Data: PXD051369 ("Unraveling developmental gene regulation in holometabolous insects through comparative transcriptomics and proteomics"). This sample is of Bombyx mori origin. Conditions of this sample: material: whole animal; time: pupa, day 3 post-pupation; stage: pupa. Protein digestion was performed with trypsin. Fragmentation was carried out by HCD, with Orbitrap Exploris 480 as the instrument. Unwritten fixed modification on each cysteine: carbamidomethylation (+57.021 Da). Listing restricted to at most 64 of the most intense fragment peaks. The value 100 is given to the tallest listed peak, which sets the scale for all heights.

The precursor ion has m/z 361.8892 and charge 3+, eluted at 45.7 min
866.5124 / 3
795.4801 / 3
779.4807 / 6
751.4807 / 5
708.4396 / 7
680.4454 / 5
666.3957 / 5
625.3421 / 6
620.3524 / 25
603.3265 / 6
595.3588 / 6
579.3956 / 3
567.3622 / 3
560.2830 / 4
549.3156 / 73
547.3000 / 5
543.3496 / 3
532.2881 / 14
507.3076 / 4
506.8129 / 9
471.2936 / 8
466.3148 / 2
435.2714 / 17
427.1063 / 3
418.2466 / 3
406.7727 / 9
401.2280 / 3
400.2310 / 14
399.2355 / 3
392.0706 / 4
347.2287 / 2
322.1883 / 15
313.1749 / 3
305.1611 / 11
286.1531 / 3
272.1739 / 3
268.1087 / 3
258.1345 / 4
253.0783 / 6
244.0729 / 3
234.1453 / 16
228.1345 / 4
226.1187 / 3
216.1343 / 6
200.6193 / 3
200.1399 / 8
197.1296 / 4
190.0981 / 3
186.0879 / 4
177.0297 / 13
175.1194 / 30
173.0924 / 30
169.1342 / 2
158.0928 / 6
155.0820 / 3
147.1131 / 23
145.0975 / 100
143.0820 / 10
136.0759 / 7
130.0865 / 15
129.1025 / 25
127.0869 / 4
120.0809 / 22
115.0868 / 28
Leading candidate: AAELRPVLSK (confidence 0.99)
Mods: none; Precursor mass error: +0.9 ppm; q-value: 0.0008; Precursor neutral mass: 1082.646 Da
Fragment ions:
115.0868 → a2
129.1025 → y1-H2O
130.0865 → y1-NH3
143.0820 → b2
147.1131 → y1
216.1343 → y2-H2O
234.1453 → y2
347.2287 → y3
399.2355 → int. ELR
406.7727 → y7 2+
466.3148 → int. LRPV
471.2936 → y8 2+
506.8129 → y9 2+
543.3496 → y5
620.3524 → b6-H2O